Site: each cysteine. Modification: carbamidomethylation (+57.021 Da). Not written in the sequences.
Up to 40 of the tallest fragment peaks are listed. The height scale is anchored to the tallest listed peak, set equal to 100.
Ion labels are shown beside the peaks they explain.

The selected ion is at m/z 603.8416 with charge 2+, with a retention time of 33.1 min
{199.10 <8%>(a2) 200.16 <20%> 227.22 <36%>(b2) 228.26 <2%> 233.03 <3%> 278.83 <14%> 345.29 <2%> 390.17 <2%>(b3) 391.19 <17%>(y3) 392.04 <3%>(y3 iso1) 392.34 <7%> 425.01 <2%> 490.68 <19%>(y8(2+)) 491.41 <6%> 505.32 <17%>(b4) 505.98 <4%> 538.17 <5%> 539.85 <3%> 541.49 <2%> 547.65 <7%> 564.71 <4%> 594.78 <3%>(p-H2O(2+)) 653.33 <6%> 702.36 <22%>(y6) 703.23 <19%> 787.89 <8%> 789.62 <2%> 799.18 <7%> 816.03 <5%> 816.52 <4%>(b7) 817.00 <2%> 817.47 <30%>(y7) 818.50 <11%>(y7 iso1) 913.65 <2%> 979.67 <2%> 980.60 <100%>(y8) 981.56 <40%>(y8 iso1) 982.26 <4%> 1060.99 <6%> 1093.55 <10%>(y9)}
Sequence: IIYDPTLPFK
Chance of being right: 0.99
Error: -0.8 ppm
Matched intensity: 69%
Backbone bonds with an ion: 5 of 9
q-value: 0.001
Protein match: Galectin (A0AAU7BBE0)
Observed mass: 1205.669 Da

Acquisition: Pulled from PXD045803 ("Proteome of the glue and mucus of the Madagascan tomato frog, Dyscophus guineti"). The sample originates from Dyscophus guineti. The study asks which proteins give the defensive skin glue of the tomato frog Dyscophus guineti its adhesive properties. Glue (dorsal skin adhesive secretion) and mucus (limb skin secretion) from three adult frogs were compared by label-free shotgun proteomics, searched against a dorsal skin transcriptome. Secretions in water, C8 Sep-Pak cleanup, lyophilised, urea/DTT lysis, reduction, alkylation, trypsin digest, C18 desalting; nano-LC C18 PepMap gradient on Ultimate 3000 with Q Exactive Orbitrap, label-free DDA. The protease here was trypsin. Measurements were performed with Q Exactive as the instrument. The fragment scans are low resolution (about ±0.5 m/z).